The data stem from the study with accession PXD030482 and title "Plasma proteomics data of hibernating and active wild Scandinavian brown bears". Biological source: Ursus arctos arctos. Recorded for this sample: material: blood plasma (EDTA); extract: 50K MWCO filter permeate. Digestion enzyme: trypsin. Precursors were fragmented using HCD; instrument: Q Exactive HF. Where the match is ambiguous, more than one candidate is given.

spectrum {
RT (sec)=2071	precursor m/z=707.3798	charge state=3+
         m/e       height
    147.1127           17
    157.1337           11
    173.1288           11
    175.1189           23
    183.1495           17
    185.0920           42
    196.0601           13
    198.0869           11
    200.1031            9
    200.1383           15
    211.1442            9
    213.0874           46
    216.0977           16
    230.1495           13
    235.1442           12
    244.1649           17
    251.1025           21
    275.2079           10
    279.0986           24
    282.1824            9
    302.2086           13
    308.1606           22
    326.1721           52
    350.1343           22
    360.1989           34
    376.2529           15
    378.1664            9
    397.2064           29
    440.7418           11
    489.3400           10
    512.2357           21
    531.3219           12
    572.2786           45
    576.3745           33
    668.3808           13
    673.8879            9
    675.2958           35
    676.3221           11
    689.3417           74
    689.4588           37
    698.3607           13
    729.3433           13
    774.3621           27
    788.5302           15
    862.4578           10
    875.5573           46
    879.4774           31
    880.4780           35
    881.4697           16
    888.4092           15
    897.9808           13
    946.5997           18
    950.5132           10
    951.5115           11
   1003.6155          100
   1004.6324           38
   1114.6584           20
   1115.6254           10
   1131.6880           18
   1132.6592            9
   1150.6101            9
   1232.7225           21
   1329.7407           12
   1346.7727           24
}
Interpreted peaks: 147.11 -> y1+, 183.15 -> internal PL-CO, 185.09 -> a2+, 198.09 -> internal NT-H2O, 211.14 -> internal PL, 213.09 -> b2+, 216.10 -> internal NT, 230.15 -> internal TK, 251.10 -> internal DY-CO, 275.21 -> y2+, 279.10 -> internal DY, 282.18 -> internal PLA, 308.16 -> b3-H2O+, 326.17 -> b3+, 350.13 -> internal ADY, 376.25 -> y3+, 378.17 -> internal DYV, 397.21 -> b4+, 489.34 -> y4+, 512.24 -> b5+, 576.37 -> y5+, 673.89 -> y13++, 675.30 -> b6+, 689.46 -> y6+, 774.36 -> b7+, 788.53 -> y7+, 862.46 -> y16++, 875.56 -> y8+, 888.41 -> b8+, 897.98 -> y17++, 946.60 -> y9+, 1003.62 -> y10+, 1114.66 -> y11-NH3+, 1131.69 -> y11+, 1232.72 -> y12+, 1329.74 -> y13-NH3+, 1346.77 -> y13+
Proposed sequence: DPLADYVNTQGASVLSLTKK
Reliability: 0.98
Modified residues: none
Molecular formula: C93H154N24O32
Calculated mass: 2119.1161 Da
Precursor error: +0.7 ppm
Share of listed intensity explained: 63%
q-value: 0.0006
Observed mass: 2119.118 Da
Cleavage: one end was not made by the enzyme